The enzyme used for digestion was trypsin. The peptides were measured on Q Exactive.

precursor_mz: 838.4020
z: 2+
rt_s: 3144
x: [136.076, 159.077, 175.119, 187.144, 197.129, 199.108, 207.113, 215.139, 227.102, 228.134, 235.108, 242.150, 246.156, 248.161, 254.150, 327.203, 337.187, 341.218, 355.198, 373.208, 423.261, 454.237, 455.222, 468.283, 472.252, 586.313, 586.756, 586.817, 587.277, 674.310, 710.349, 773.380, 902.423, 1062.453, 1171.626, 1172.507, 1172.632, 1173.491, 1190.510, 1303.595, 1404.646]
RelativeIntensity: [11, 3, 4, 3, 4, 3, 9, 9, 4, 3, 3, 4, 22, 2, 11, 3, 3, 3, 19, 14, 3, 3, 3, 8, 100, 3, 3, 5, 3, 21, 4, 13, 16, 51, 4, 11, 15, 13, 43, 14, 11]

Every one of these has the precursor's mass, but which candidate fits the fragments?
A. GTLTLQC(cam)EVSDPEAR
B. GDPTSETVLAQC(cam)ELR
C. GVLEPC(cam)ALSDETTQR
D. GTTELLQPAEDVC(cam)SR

The answer is A, GTLTLQC(cam)EVSDPEAR.

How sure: 0.99
Interpreted peaks: 159.077 -> b2, 175.119 -> y1, 187.144 -> internal-TL-CO, 197.129 -> internal-TL-H2O, 199.108 -> internal-PE-CO, 215.139 -> internal-TL, 227.102 -> internal-PE, 242.150 -> internal-LQ, 246.156 -> y2, 254.150 -> b3-H2O, 355.198 -> b4-H2O, 373.208 -> b4, 454.237 -> y4-H2O, 455.222 -> y4-NH3, 468.283 -> b5-H2O, 472.252 -> y4, 586.756 -> y10-H2O++, 587.277 -> y5, 674.310 -> y6, 773.380 -> y7, 902.423 -> y8, 1062.453 -> y9, 1172.507 -> y10-H2O, 1173.491 -> y10-NH3, 1190.510 -> y10, 1303.595 -> y11, 1404.646 -> y12